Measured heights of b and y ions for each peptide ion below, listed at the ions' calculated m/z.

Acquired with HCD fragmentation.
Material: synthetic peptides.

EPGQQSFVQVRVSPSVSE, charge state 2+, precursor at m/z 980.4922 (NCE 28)
148.060 8 y(1)+
227.103 4 b(2)+
235.092 34 y(2)+
334.161 10 y(3)+
412.183 8 b(4)+
518.246 97 y(5)+
540.241 8 b(5)+
605.278 24 y(6)+
627.273 5 b(6)+
704.346 6 y(7)+
774.342 6 b(7)+
774.904 3 y(14)++
813.915 4 b(15)++
860.447 86 y(8)+
863.450 6 b(16)++
873.410 9 b(8)+
906.966 6 b(17)++
915.971 28 y(17)++
959.516 52 y(9)+
1001.469 3 b(9)+
1087.574 100 y(10)+
1186.643 84 y(11)+
1256.638 3 b(11)+
1333.711 52 y(12)+
1355.707 5 b(12)+
1420.743 79 y(13)+
1442.739 14 b(13)+
1548.802 30 y(14)+
1733.882 7 y(16)+

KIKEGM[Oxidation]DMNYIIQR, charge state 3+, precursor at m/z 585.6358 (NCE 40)
175.119 100 y(1)+
242.186 7 b(2)+
303.178 31 y(2)+
409.707 11 b(7)++
416.262 94 y(3)+
529.346 64 y(4)+
532.249 5 b(9)++
692.409 46 y(5)+
703.381 7 b(6)+
806.452 44 y(6)+
818.408 11 b(7)+
937.492 6 y(7)+
1052.519 6 y(8)+

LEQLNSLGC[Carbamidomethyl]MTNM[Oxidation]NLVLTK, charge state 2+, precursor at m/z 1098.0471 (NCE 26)
147.113 6 y(1)+
243.134 6 b(2)+
248.160 21 y(2)+
361.245 53 y(3)+
371.193 37 b(3)+
460.313 26 y(4)+
484.277 14 b(4)+
573.397 6 y(5)+
598.320 13 b(5)+
685.352 17 b(6)+
687.440 10 y(6)+
798.436 14 b(7)+
834.475 2 y(7)+
855.457 3 b(8)+
856.412 8 y(15)++
912.954 7 y(16)++
948.518 8 y(8)+
976.984 15 y(17)++
1015.488 2 b(9)+
1049.566 12 y(9)+
1180.606 15 y(10)+
1247.576 2 b(11)+
1340.637 21 y(11)+
1397.659 100 y(12)+
1508.654 2 b(13)+
1510.743 25 y(13)+
1597.775 26 y(14)+
1711.818 23 y(15)+
1735.781 3 b(15)+
1824.902 6 y(16)+
1834.850 7 b(16)+

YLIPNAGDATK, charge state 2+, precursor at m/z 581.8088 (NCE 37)
147.113 6 y(1)+
246.127 1 y(5)++
248.160 6 y(2)+
277.155 93 b(2)+
319.198 12 y(3)+
387.193 23 y(8)++
390.239 1 b(3)+
434.225 6 y(4)+
443.735 1 y(9)++
491.246 14 y(5)+
562.283 25 y(6)+
676.326 22 y(7)+
773.379 100 y(8)+
886.463 13 y(9)+
999.547 1 y(10)+

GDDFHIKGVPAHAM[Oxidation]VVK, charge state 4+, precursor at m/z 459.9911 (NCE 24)
147.113 8 y(1)+
173.056 18 b(2)+
173.128 2 y(3)++
288.083 3 b(3)+
350.694 3 y(6)++
384.890 2 y(11)+++
422.585 5 y(12)+++
425.547 5 b(12)+++
434.739 16 y(8)++
449.226 3 b(13)+++
468.271 10 y(13)+++
485.243 4 b(9)++
512.784 4 y(10)++
517.294 18 y(14)+++
531.261 5 b(15)+++
555.636 100 y(15)+++
563.322 6 y(5)+
569.288 6 b(11)++
593.979 12 y(16)+++
685.294 5 b(6)+

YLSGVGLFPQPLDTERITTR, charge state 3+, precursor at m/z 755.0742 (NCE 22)
175.119 1 y(1)+
277.155 27 b(2)+
323.703 1 y(5)++
364.187 8 b(3)+
421.208 5 b(4)+
438.749 1 y(7)++
520.277 23 b(5)+
577.298 6 b(6)+
601.330 3 y(10)++
646.399 1 y(5)+
665.360 1 y(11)++
690.382 8 b(7)+
713.886 62 y(12)++
787.420 48 y(13)++
837.451 7 b(8)+
843.962 16 y(14)++
872.473 100 y(15)++
876.490 1 y(7)+
922.007 8 y(16)++
950.518 15 y(17)++
994.034 52 y(18)++
994.528 58 b(18)++
1050.576 2 y(19)++

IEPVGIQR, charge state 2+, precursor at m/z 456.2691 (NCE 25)
175.119 1 y(1)+
243.134 23 b(2)+
286.679 1 y(5)++
303.178 2 y(2)+
335.206 100 y(6)++
340.187 1 b(3)+
399.727 1 y(7)++
416.262 1 y(3)+
439.255 1 b(4)+
473.283 16 y(4)+
496.277 1 b(5)+
572.352 5 y(5)+
609.361 1 b(6)+
669.404 58 y(6)+
798.447 2 y(7)+

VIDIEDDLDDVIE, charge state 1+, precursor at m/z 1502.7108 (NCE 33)
213.160 21 b(2)+
261.145 3 y(2)+
328.187 100 b(3)+
441.271 19 b(4)+
570.313 14 b(5)+
685.340 10 b(6)+
800.367 25 b(7)+
1028.478 4 b(9)+
1143.505 5 b(10)+

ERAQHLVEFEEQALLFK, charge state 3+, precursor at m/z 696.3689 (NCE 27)
147.113 12 y(1)+
204.136 1 y(3)++
286.151 1 b(2)+
294.181 24 y(2)+
311.656 56 b(5)++
357.188 1 b(3)+
368.198 100 b(6)++
407.265 15 y(3)+
417.733 62 b(7)++
482.254 81 b(8)++
485.247 10 b(4)+
489.269 1 y(8)++
520.349 9 y(4)+
555.788 21 b(9)++
562.803 5 y(9)++
591.386 10 y(5)+
620.309 26 b(10)++
622.306 58 b(5)+
627.324 1 y(10)++
676.858 1 y(11)++
684.831 15 b(11)++
719.445 10 y(6)+
733.401 1 y(12)++
735.390 17 b(6)+
748.860 21 b(12)++
784.379 42 b(13)++
801.930 3 y(13)++
834.458 10 b(7)+
840.921 20 b(14)++
848.488 20 y(7)+
897.463 11 b(15)++
963.501 8 b(8)+
970.997 3 b(16)++
977.530 21 y(8)+
1110.569 2 b(9)+
1124.599 27 y(9)+
1239.612 1 b(10)+
1253.641 37 y(10)+
1352.710 18 y(11)+
1368.654 2 b(11)+
1465.794 2 y(12)+